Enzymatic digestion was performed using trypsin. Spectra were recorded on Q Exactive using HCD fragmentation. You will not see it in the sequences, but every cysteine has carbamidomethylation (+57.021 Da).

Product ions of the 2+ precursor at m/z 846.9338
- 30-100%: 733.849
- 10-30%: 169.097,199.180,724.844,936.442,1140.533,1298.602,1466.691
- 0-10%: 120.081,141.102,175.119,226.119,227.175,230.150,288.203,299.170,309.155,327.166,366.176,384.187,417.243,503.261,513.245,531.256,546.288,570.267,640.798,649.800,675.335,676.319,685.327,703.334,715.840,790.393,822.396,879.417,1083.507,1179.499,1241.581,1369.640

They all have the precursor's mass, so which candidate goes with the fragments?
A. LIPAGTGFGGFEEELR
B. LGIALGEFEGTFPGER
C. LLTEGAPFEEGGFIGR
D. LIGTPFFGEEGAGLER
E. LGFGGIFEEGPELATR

Choice A (LIPAGTGFGGFEEELR). The number of matched b and y ions is 19 for A, 2 for B, 5 for C, 6 for D and 2 for E.

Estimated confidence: very high
Fragment matches: 175.119 y1 +R, 288.203 y2 +L, 417.243 y3 +E, 546.288 y4 +E, 675.335 y5 +E, 822.396 y6 +F, 879.417 y7 +G, 936.442 y8 +G, 1083.507 y9 +F, 1140.533 y10 +G, 1241.581 y11 +T, 1298.602 y12 +G, 649.800 y12^2+, 1369.640 y13 +A, 685.327 y13^2+, 1466.691 y14 +P, 733.849 y14^2+, 790.393 y15^2+ +I, 227.175 b2 +LI, 640.798 y12-18^2+, 676.319 y13-18^2+, 724.844 y14-18^2+, 199.180 a2, 141.102 int PA-28, 169.097 int PA, 226.119 int PAG, 327.166 int PAGT, 384.187 int PAGTG, 531.256 int PAGTGF, 120.081 imm F